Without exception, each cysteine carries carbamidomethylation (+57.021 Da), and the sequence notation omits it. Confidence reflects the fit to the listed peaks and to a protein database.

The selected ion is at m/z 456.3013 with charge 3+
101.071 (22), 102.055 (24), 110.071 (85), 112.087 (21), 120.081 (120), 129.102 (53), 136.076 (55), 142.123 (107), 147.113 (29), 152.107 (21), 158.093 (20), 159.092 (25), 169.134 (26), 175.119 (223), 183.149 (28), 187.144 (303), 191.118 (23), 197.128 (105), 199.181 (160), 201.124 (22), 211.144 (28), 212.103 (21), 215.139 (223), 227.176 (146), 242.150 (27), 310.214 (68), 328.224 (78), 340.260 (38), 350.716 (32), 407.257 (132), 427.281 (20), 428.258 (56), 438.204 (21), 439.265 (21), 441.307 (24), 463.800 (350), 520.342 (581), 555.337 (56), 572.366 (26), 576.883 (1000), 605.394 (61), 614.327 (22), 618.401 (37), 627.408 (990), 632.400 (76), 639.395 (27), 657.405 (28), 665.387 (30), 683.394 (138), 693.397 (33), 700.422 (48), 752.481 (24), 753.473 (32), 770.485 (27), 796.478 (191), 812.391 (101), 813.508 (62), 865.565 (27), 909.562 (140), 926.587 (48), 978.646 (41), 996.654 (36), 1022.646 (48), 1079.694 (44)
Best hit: ITLLILQQIRR - 0.99
PTMs: none | Elemental formula: C62H115N19O15 | Calculated mass: 1365.8820 Da | Precursor error: +0.0 ppm | Bond coverage: 8 of 10 | Neutral mass: 1365.882 Da | Order not shown by the fragments: Q8-R10
Peak labels: y9++ = 576.883, y10++ = 627.408, y8++ = 520.342, y7++ = 463.800, a2 = 187.144, y1 = 175.119, b2 = 215.139, y6-NH3 = 796.478, LL-CO internal = 199.181, LL internal = 227.176, y7-NH3 = 909.562, y5-NH3 = 683.394, y6++ = 407.257, b2-H2O = 197.128, b3 = 328.224, b3-H2O = 310.214, y6 = 813.508, y4-NH3 = 555.337, y7 = 926.587, y8-NH3 = 1022.646, y5 = 700.422, LLI internal = 340.260, y10-H2O++ = 618.401, y5++ = 350.716, LQ internal = 242.150, y4 = 572.366, b4 = 441.307, immonium Q = 101.071, immonium R-NH3 = 112.087, y1-NH3 = 158.093, y3-NH3 = 427.281

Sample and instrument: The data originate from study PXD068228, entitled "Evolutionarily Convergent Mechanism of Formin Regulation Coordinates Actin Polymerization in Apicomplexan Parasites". This sample is of Toxoplasma gondii ME49 origin. Conditions of this sample: strain: ME49; extract: in-gel tryptic digest. Peptides were generated by digestion with trypsin. The mass spectrometer used for acquisition was Orbitrap Eclipse.